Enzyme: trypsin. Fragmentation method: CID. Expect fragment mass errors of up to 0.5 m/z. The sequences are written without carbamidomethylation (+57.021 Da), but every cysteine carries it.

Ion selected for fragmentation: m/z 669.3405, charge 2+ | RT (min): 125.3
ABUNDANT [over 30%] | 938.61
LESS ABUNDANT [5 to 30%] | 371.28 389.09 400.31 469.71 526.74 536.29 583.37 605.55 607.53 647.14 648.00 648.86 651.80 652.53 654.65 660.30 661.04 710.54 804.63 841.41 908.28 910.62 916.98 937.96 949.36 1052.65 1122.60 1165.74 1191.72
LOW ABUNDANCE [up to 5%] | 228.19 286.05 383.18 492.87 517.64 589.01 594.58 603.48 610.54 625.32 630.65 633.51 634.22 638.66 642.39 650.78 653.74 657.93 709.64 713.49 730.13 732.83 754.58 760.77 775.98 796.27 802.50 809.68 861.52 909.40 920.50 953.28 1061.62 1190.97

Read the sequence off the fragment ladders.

The precursor appears at m/z 669.3405 with charge 2+; its neutral mass is 1336.666 Da.

y ions: C-terminus first, starting mass water plus a proton (19.018):
y? 536.29: +517.27 = an open gap
y? 607.53: +71.24 = A
y? 754.58: +147.05 = F
y? 841.41: +86.83 = S
y? 938.61: +97.20 = P
y? 1052.65: +114.04 = N
y? 1165.74: +113.09 = L/I
How far from the last y ion to MH+? 171.93 = a gap that fits A + T, or D + G (order open)

Here is the b series, read from the N-terminus and starting from a proton (1.007):
b? 400.31: +399.30 = an open gap
b? 802.50: +402.19 = an open gap
b? 1191.72: +389.22 = an open gap
The gap from the last b ion to the whole peptide (MH+, less water) is 127.94, which corresponds to K/Q

These singly charged ions give only part of the sequence: <171.93>LNPSFA<389.22>(K/Q). I and L are not distinguished.

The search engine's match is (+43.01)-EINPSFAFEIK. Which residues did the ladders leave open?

171.93 Da is (+43.01)-E, whose residues add up to 172.048.
389.22 Da is FEI, whose residues add up to 389.195.
The whole peptide comes to 1336.666 Da, against 1336.666 measured.

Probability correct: 0.85
Peak labels:
y3-18 371.28
b3-17 383.18
b3 400.31
y9^2 526.74
y4 536.29
y10^2 583.37
y5 607.53
precursor-18^2 660.30
b6-18 713.49
y6 754.58
b7 802.50
y7 841.41
y8-18 920.50
y8 938.61
y9 1052.65
b9-17 1061.62
y10 1165.74
b10 1191.72